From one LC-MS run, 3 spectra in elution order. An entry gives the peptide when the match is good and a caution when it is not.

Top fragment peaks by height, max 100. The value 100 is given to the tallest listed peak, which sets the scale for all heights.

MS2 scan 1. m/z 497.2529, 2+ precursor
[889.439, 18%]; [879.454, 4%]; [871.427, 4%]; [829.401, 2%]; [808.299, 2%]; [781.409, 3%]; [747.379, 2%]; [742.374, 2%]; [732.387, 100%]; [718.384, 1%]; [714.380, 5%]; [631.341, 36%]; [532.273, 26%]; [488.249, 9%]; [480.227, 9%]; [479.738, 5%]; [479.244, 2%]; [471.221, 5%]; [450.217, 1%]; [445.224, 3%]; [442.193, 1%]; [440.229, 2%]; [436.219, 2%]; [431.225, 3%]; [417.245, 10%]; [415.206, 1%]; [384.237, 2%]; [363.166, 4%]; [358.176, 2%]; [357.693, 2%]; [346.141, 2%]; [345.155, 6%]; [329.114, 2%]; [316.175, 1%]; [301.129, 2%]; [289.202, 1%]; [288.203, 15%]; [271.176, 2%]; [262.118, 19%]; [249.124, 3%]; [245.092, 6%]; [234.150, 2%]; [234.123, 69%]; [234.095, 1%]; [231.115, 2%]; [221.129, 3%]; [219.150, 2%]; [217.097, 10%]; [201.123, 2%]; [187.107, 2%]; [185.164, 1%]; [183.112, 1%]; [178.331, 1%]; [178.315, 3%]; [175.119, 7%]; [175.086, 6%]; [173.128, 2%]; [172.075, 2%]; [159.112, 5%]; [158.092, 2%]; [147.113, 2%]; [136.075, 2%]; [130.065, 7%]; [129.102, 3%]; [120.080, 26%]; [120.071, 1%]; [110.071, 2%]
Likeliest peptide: NFTVDEIR (99%)
Precursor error: -1.5 ppm; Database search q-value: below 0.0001; Residues the ladder does not order: none
Peak annotations: 120.08 = imm(F); 158.09 = y1-NH3; 173.13 = int. TV-CO; 175.12 = y1; 183.11 = int. TV-H2O; 201.12 = int. TV; 221.13 = int. FT-CO; 231.12 = int. FT-H2O; 234.12 = a2; 245.09 = b2-NH3; 249.12 = int. FT; 262.12 = b2; 271.18 = y2-NH3; 288.20 = y2; 316.18 = y5 2+; 345.16 = b3-H2O; 346.14 = b3-NH3; 357.69 = y6-H2O 2+; 363.17 = b3; 417.25 = y3; 431.23 = y7-H2O 2+; 440.23 = y7 2+; 488.25 = precursor-H2O 2+; 532.27 = y4; 631.34 = y5; 714.38 = y6-H2O; 732.39 = y6; 879.45 = y7

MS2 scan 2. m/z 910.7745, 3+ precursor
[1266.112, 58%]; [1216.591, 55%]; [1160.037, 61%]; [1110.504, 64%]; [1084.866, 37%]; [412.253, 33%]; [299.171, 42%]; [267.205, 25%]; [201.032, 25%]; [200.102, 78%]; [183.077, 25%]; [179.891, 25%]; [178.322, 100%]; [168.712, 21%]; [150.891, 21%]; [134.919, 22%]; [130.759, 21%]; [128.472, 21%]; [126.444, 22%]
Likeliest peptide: AQVIVMNHPGQIGNGYAPVLDC[Nethylmaleimide]HTA (60%); or something else (40%)
Peak annotations: 183.08 = b2-NH3; 200.10 = b2; 299.17 = b3; 412.25 = b4; 1110.50 = y20 2+; 1160.04 = y21 2+; 1216.59 = y22 2+; 1266.11 = y23 2+

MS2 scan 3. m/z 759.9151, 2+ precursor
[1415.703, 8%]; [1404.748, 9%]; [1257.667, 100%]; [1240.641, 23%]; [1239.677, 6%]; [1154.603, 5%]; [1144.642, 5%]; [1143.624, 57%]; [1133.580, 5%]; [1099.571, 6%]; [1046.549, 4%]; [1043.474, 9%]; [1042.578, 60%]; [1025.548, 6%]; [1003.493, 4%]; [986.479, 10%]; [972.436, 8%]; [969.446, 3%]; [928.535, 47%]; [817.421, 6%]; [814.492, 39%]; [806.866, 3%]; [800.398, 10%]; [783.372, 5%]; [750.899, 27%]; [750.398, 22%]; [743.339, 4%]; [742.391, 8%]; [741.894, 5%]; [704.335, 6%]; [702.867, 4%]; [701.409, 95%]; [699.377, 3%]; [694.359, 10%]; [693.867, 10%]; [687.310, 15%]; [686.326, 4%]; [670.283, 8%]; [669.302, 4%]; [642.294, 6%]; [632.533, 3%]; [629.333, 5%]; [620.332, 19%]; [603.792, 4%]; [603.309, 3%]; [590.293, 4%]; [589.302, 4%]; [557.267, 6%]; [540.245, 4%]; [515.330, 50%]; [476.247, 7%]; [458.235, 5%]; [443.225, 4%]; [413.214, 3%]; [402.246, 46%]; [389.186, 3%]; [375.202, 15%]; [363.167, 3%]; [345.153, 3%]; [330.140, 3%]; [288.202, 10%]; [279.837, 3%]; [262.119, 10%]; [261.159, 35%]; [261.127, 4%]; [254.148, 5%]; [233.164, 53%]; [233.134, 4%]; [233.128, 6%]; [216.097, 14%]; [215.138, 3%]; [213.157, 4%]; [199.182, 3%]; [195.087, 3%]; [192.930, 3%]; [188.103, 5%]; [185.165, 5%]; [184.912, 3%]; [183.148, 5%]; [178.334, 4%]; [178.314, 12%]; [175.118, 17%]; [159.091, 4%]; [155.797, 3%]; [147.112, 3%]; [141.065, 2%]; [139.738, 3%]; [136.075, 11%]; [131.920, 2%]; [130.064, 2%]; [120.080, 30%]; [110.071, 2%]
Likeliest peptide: IFNTNNLWINLR selected as M+1 (99%)
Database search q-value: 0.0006; Residues the ladder does not order: none
Peak annotations: 120.08 = imm(F); 159.09 = imm(W); 175.12 = y1; 188.10 = int. NT-CO; 216.10 = int. NT; 233.16 = a2; 261.16 = b2; 262.12 = int. FN; 288.20 = y2; 330.14 = int. NTN; 345.15 = int. FNT-H2O; 363.17 = int. FNT; 375.20 = b3; 402.25 = y3; 443.23 = int. TNNL; 458.24 = b4-H2O; 476.25 = b4; 515.33 = y4; 590.29 = b5; 620.33 = y10-H2O 2+; 629.33 = y10 2+; 686.33 = b6-H2O; 687.31 = b6-NH3; 693.87 = y11-H2O 2+; 694.36 = y11-NH3 2+; 701.41 = y5; 702.87 = y11 2+; 704.34 = b6; 750.90 = precursor-NH3 2+; 800.40 = b7-NH3; 814.49 = y6; 817.42 = b7; 928.54 = y7; 986.48 = b8-NH3; 1003.49 = b8; 1025.55 = y8-NH3; 1042.58 = y8; 1143.62 = y9; 1240.64 = y10-NH3; 1257.67 = y10

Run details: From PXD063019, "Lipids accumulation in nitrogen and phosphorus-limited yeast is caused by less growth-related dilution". The study's record names Yarrowia lipolytica and Rhodotorula toruloides. Experimental condition: strain: IFO0880; material: cells; method: label-free data-dependent acquisition, Orbitrap Fusion Lumos. enzyme=trypsin. Fragmentation type: HCD.